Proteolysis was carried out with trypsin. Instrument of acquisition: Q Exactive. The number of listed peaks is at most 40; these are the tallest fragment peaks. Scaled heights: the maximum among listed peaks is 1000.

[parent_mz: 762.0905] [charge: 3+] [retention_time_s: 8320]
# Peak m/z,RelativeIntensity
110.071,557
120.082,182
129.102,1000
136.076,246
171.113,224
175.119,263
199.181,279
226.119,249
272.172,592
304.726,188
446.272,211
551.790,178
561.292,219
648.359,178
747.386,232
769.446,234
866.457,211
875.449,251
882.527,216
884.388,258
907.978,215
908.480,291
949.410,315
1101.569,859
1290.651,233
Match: LLDKGEIIISTPEKWDALSR
Match probability: 90%
Modifications: none; Molecular formula: C103H170N26O32; Calculated mass: 2283.2474 Da; Explained intensity: 38%; Cleavages seen: 8 of 19
What each peak is: 175.119 y1+ | 199.181 a2+ | 446.272 y4+ | 561.292 y5+ | 648.359 y17+++ | 769.446 b7+ | 882.527 b8+ | 907.978 y16++ | 908.480 y16++ M+1 | 1101.569 y9+